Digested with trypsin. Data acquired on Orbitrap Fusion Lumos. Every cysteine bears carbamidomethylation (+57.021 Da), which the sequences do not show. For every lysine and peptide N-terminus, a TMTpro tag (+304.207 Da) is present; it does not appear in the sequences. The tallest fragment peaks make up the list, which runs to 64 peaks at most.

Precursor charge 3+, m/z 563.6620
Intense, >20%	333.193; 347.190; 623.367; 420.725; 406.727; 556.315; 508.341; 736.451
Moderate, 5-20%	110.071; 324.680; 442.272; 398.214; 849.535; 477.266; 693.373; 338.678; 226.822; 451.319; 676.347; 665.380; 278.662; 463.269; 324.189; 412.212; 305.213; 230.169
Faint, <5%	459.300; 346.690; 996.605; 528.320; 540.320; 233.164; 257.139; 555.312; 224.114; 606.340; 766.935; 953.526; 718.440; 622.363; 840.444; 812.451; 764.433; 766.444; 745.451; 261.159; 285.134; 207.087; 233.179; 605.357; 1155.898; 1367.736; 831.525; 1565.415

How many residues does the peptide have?
A total of 9 residues.

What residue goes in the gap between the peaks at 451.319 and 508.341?
gap=57.022; residue=glycine (G); residue mass=57.021

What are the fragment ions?
451.319 y1, 508.341 y2, 623.367 y3, 736.451 y4, 849.535 y5, 996.605 y6, 442.272 b1, 556.315 b2, 278.662 b2²⁺, 693.373 b3, 347.190 b3²⁺, 840.444 b4, 420.725 b4²⁺, 953.526 b5, 477.266 b5²⁺, 605.357 y3-H2O, 606.340 y3-NH3, 718.440 y4-H2O, 676.347 b3-NH3, 338.678 b3-NH3²⁺, 412.212 b4-NH3²⁺, 528.320 a2, 665.380 a3, 812.451 a4, 233.164 int FL-CO, 257.139 int HF-CO, 261.159 int FL, 285.134 int HF, 110.071 imm(H), 305.213 cleaved tag

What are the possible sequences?
HNHFLLN[Deamidated]GK
ID confidence: very high